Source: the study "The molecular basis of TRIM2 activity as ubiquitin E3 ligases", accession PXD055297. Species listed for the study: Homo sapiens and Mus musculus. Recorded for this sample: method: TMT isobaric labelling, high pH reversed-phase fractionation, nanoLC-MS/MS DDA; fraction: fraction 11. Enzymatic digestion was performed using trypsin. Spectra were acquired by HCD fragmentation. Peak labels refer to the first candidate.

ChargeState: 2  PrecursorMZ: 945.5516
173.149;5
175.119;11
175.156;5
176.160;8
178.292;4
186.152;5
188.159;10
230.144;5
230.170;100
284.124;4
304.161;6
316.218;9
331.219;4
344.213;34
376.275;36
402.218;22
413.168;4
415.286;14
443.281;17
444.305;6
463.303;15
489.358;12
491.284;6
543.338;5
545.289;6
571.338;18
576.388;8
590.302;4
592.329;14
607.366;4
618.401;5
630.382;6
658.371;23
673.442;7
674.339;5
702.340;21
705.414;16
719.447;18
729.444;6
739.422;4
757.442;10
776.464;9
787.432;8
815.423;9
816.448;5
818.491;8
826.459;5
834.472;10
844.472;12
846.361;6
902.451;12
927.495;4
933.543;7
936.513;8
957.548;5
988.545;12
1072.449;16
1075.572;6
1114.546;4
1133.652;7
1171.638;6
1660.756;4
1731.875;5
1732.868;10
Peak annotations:
mz,ion
376.275,y1 +K(tmt)
489.358,y2 +L
618.401,y3 +E
719.447,y4 +T
834.472,y5 +D
933.543,y6 +V
1133.652,y8 +SI
344.213,b1 +(tmt)-N
443.281,b2 +V
571.338,b3 +Q
658.371,b4 +S
757.442,b5 +V
844.472,b6 +S
957.548,b7 +I
1171.638,b9 +VD
739.422,b5-18
826.459,b6-18
316.218,a1
415.286,a2
543.338,a3
729.444,a5
230.170,cleaved tag
Shortlist: {"(tmt)-NVQSVSIVDTELK(tmt)": "firm, 99%"}
Modified residues: a TMT 6/10/11-plex tag on the N-terminus and a TMT 6/10/11-plex tag on K13
Chemical formula: C77[13C]8H146N18[15N]2O27
Precursor error: +0.6 ppm
Explained intensity: 52%
Cleavages seen: 12 of 12
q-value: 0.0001
Protein: Pachytene checkpoint protein 2 homolog (Trip13, Q3UA06)
Residues: 69-81
Precursor neutral mass: 1889.089 Da
Stretches of unproven order: none